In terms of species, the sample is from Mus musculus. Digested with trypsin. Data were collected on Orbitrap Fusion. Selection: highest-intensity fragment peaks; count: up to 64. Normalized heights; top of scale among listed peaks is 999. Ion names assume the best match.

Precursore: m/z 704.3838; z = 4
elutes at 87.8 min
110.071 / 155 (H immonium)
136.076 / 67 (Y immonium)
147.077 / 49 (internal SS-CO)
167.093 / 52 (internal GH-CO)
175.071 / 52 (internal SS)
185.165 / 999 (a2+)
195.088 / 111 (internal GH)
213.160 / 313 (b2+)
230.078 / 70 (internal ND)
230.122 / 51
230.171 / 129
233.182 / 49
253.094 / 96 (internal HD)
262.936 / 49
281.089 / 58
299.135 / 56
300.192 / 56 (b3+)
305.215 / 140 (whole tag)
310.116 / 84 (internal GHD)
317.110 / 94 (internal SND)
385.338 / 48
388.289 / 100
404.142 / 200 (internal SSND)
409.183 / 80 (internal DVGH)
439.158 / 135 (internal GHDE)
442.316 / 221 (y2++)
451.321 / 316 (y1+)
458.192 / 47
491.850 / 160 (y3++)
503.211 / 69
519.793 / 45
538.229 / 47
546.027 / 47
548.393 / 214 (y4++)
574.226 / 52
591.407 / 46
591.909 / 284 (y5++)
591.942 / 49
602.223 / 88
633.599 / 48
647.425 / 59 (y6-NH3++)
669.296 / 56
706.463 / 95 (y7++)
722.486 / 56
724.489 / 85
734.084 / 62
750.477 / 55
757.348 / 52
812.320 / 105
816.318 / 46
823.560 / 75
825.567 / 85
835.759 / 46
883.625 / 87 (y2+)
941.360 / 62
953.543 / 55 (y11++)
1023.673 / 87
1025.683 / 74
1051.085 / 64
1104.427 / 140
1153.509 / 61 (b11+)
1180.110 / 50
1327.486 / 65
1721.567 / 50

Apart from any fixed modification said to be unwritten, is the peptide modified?
Yes, the peptide has a TMTpro tag on K19 and a TMTpro tag on K20.

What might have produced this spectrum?
IVSSNDVGHDEYSTQSLVK[TMTpro]K[TMTpro]
Chance of being right: 99%
Alternative assignments: none in contention

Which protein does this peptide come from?
Spectrin beta chain, non-erythrocytic 1 (Sptbn1, Q62261), residues 766 to 785.

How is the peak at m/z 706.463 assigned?
The peak at m/z 706.463 comes from y7++, that is, the last 7 residues (TQSLVKK), charge 2+.